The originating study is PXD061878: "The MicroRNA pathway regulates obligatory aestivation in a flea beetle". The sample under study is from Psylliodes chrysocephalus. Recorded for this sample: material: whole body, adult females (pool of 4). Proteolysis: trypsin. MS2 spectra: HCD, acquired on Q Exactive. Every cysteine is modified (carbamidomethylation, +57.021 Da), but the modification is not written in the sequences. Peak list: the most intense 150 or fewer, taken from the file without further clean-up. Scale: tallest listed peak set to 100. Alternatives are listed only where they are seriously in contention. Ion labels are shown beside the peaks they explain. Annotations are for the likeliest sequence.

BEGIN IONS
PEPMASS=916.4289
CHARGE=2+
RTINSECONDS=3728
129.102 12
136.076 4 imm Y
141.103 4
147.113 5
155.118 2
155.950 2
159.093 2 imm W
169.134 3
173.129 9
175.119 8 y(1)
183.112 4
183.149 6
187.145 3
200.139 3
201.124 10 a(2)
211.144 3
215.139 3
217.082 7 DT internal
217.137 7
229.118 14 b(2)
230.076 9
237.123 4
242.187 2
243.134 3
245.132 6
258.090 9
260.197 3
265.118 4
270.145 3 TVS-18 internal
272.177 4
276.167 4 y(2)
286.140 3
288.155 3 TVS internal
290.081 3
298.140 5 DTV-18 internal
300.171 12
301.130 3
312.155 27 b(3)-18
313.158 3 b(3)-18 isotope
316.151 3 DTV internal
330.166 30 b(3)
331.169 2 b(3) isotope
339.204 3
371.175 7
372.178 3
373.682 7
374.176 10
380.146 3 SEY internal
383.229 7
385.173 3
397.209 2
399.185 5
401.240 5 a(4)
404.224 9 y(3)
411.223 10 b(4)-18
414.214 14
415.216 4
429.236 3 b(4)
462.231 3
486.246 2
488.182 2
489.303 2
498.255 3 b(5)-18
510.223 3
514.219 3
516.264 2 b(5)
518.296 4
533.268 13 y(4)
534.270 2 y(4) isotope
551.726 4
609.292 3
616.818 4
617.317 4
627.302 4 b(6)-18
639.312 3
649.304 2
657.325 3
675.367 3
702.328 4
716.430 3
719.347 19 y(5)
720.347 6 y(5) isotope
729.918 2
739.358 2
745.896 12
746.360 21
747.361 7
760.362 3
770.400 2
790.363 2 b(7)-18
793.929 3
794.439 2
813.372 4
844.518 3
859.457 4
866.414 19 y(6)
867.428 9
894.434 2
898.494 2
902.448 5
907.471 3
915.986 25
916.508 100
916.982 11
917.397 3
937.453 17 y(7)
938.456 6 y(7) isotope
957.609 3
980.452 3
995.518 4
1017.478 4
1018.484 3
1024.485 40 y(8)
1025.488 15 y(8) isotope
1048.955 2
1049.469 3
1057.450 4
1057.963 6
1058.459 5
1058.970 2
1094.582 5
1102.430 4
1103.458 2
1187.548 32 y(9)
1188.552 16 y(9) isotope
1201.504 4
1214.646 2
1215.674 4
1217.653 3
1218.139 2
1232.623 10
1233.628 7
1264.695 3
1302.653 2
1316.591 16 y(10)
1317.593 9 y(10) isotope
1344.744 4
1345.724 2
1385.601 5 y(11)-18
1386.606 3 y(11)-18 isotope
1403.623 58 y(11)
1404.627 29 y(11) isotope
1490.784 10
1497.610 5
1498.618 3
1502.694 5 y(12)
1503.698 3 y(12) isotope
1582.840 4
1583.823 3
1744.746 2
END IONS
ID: LDTVSEYSAFWEQTR (high, 99%)
Molecular formula: C82H118N20O28; Calculated mass: 1830.8424 Da; Precursor mass error: +0.4 ppm; Matched intensity: 45%; Source protein: Pyruvate carboxylase (PSYICH_LOCUS11609, A0A9P0CYZ9); Residues: 834-848; Taxon: Psylliodes chrysocephalus; Neutral mass: 1830.843 Da